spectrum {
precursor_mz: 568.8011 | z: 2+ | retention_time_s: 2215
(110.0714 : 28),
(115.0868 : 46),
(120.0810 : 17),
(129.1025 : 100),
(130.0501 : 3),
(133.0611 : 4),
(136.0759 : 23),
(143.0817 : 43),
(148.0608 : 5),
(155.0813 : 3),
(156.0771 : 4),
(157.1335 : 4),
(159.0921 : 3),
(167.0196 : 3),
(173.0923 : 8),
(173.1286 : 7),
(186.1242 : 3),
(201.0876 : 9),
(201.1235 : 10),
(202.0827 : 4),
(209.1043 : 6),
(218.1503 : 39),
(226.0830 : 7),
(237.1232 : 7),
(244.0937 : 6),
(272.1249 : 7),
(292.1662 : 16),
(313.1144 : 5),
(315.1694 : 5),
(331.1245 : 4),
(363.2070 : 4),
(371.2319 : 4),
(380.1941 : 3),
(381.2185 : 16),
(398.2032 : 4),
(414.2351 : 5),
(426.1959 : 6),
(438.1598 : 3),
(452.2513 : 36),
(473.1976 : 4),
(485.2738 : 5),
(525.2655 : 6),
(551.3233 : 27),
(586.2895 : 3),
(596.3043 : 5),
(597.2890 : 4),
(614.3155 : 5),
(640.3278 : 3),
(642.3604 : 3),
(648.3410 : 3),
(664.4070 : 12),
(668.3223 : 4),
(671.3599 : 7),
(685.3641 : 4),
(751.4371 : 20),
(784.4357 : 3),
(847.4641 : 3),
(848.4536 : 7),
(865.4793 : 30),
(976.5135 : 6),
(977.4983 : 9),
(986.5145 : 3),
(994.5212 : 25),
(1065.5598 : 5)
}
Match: AAENSLVAYKA (prob. 0.99)
Mods: none; Molecular formula: C50H81N13O17; Mass error: +0.3 ppm; Explained intensity: 63%; Cleavages seen: 9 of 10; From protein: 14-3-3 protein epsilon (YWHAE, P62258); Protein's organism: Homo sapiens; Precursor neutral mass: 1135.588 Da
Peak annotations: 115.0868 = a2 | 136.0759 = immonium Y | 143.0817 = b2 | 173.0923 = AE-CO internal | 201.0876 = AE internal | 201.1235 = y2-NH3 | 202.0827 = NS internal | 218.1503 = y2 | 226.0830 = EN-H2O internal | 244.0937 = EN internal | 272.1249 = b3 | 292.1662 = YK internal | 313.1144 = ENS-H2O internal | 315.1694 = NSL internal | 331.1245 = ENS internal | 371.2319 = SLVA internal | 381.2185 = y3 | 414.2351 = NSLV internal | 452.2513 = y4 | 473.1976 = b5 | 551.3233 = y5 | 586.2895 = b6 | 664.4070 = y6 | 668.3223 = b7-NH3 | 751.4371 = y7 | 847.4641 = y8-H2O | 848.4536 = y8-NH3 | 865.4793 = y8 | 976.5135 = y9-H2O | 977.4983 = y9-NH3 | 994.5212 = y9 | 1065.5598 = y10

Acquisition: The study's record names Escherichia coli and Homo sapiens. Experimental condition: strain: A549; material: cells. The samples were not digested with a protease. The measurements used Orbitrap Exploris 480 as the mass spectrometer and HCD for fragmentation.